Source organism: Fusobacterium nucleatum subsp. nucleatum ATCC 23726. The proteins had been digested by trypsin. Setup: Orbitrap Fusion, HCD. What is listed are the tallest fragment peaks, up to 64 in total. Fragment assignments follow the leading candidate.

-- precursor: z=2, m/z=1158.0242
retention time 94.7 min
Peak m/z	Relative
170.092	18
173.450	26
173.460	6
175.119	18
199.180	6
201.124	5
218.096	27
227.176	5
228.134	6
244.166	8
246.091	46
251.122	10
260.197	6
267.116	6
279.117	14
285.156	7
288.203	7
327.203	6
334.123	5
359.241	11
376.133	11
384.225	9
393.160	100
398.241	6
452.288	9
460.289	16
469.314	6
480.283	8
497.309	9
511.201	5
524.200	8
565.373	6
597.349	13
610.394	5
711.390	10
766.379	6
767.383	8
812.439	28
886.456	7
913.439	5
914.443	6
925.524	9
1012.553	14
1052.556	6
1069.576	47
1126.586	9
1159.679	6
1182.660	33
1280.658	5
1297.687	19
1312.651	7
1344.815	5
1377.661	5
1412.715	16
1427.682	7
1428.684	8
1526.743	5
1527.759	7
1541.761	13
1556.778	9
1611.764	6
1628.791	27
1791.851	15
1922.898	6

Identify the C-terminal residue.
Residue: arginine (R).

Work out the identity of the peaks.
175.119 (y1+), 201.124 (int(SI)), 218.096 (a2+), 246.091 (b2+), 251.122 (int(MF-CO)), 279.117 (int(MF)), 288.203 (y2+), 359.241 (y3+), 376.133 (b3-NH3+), 393.160 (b3+), 460.289 (y4+), 524.200 (b4+), 597.349 (y5+), 711.390 (y6+), 812.439 (y7+), 925.524 (y8+), 1012.553 (y9+), 1052.556 (y10-NH3+), 1069.576 (y10+), 1182.660 (y11+), 1280.658 (y12-NH3+), 1297.687 (y12+), 1412.715 (y13+), 1541.761 (y14+), 1611.764 (y15-NH3+), 1628.791 (y15+), 1791.851 (y16+), 1922.898 (y17+)

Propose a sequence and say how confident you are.
NMFMYSEDDLGSITNHTALR (99%)